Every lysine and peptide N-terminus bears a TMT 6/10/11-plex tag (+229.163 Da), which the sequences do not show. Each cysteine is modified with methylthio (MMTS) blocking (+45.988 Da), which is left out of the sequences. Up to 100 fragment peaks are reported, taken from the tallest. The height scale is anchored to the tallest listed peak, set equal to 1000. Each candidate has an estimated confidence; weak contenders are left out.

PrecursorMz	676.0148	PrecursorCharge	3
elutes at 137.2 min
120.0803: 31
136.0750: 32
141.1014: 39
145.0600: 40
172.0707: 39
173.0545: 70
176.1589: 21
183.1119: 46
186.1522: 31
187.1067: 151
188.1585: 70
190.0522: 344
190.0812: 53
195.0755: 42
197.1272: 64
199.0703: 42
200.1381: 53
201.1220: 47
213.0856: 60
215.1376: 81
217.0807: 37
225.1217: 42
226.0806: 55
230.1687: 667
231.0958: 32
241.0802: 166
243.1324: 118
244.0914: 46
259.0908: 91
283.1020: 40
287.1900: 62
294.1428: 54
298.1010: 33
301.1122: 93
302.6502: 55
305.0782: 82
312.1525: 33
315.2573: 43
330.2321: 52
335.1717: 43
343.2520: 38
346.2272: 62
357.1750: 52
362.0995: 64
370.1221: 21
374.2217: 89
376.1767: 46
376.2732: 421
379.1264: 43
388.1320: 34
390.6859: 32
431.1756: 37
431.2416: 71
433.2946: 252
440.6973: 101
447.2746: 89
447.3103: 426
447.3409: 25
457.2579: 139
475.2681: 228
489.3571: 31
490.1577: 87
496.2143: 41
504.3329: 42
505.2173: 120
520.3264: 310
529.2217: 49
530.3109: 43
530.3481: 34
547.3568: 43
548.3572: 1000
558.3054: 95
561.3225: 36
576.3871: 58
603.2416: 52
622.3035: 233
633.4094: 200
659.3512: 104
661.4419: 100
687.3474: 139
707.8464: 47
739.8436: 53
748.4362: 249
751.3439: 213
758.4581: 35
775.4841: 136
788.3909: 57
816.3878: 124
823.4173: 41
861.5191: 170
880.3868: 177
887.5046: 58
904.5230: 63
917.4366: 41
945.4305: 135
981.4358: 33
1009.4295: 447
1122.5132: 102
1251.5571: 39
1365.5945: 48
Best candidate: GSTM[Oxidation]EEELENITAK
Probability: 99%
Mods: oxidation on M4
Formula: C79[13C]8H146N18[15N]2O32S
Explained intensity: 52%
Bond coverage: 13 of 13
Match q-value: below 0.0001
Precursor neutral mass: 2025.023 Da
Fragment annotation:
230.1687 whole tag
287.1900 b1
346.2272 a2
357.1750 int. LEN
370.1221 int. EEE-H2O
374.2217 b2
376.2732 y1
388.1320 int. EEE
447.2746 a3
447.3103 y2
457.2579 b3-H2O
475.2681 b3
530.3481 y3-H2O
548.3572 y3
558.3054 b4-CH4SO
622.3035 b4
661.4419 y4
687.3474 b5-CH4SO
751.3439 b5
758.4581 y5-NH3
775.4841 y5
816.3878 b6-CH4SO
880.3868 b6
887.5046 y6-NH3
904.5230 y6
945.4305 b7-CH4SO
981.4358 a7
1009.4295 b7
1122.5132 b8
1251.5571 b9
1365.5945 b10

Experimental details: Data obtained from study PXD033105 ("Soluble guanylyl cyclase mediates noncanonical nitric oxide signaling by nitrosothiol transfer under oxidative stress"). The study covers Mus musculus and Rattus norvegicus. The digest was prepared with trypsin. The measurements were made on Q Exactive HF.